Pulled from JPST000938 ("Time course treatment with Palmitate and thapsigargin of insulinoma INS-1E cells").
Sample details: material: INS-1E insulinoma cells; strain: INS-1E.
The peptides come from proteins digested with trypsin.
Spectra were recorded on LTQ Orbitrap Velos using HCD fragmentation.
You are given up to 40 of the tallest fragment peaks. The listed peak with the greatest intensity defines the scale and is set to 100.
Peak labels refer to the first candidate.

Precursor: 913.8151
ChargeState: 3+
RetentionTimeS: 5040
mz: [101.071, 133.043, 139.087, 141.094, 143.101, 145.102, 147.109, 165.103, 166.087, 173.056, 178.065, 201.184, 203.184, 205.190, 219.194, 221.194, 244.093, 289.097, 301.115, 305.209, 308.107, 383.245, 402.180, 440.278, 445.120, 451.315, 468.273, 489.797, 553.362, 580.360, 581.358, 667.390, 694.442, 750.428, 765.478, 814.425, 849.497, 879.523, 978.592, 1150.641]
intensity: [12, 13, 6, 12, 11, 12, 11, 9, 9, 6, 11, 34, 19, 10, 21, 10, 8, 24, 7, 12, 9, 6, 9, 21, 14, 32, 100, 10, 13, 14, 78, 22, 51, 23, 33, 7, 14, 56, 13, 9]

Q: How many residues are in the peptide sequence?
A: Residues: 18.

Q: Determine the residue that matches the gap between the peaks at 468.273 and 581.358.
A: Taking the difference yields 113.085, in agreement with leucine or isoleucine (L/I), residue mass 113.084.

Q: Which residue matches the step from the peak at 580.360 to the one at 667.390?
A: Here the gap is 87.030, a match for serine (S) with its residue mass of 87.032.

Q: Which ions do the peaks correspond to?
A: 101.071 imm Q, 133.043 imm C(cam), 173.056 int(GD), 244.093 int(DQ), 289.097 int(C(cam)Q), 301.115 int(GDQ), 305.209 tag ion, 308.107 int(FC(cam)), 402.180 int(C(cam)QL), 440.278 a1, 451.315 y1, 468.273 b1, 553.362 a2, 580.360 y2, 581.358 b2, 667.390 y3, 694.442 b3, 750.428 y4-CH4SO, 765.478 b4, 814.425 y4, 849.497 y5-CH4SO, 879.523 b5, 978.592 b6, 1150.641 b8

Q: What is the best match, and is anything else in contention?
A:
1) (itraq8)-YILANVGDQFC(cam)QLVM(ox)SEK(itraq8) (prob. 99%)

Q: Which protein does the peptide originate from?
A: Lysine-specific demethylase (Kdm3b, A0A8I5ZXX2, Rattus norvegicus), residues 990 to 1007.